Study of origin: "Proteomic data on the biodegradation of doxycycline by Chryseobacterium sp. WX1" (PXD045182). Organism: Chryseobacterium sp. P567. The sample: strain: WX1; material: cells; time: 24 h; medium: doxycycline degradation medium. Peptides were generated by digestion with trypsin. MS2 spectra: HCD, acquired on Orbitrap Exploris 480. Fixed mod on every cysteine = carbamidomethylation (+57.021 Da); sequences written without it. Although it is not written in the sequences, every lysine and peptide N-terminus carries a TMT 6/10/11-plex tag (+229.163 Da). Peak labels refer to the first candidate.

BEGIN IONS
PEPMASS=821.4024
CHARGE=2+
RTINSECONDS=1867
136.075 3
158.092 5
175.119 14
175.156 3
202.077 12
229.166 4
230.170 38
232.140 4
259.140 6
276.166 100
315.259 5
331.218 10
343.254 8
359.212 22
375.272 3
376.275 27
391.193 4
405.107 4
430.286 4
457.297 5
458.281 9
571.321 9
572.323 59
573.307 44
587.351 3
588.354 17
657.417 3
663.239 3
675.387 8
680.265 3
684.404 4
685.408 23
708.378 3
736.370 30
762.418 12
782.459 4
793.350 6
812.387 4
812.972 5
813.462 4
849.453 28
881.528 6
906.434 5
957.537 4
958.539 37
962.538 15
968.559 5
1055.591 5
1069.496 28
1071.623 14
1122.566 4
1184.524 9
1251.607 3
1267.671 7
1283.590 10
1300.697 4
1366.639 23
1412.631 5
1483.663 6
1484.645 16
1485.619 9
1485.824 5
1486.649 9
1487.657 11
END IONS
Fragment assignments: 276.166 y2, 573.307 b3, 230.170 tag ion, 736.370 b4, 849.453 b5, 1069.496 y8, 1366.639 b9, 359.212 b1, 962.538 b6, 175.119 y1, 331.218 a1, 1283.590 y10, 1184.524 y9, 458.281 b2, 793.350 y6, 259.140 y2-NH3, 158.092 y1-NH3, 906.434 y7, 430.286 a2, 391.193 y3, 1122.566 b7, 405.107 CED internal, 680.265 y5, 708.378 a4, 136.075 Imm-Y, 663.239 y5-NH3, 1251.607 b8
Leading candidate: EVDYILCEDTR, 99%
Modified residues: only the fixed ones
Elemental formula: C67[13C]4H113N16[15N]O25S
Theoretical neutral mass: 1640.7919 Da
Mass error: -1.0 ppm
Intensity explained: 54%
Backbone bonds with an ion: 10 of 10
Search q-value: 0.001
Precursor neutral mass: 1640.790 Da
Order not shown by the fragments: none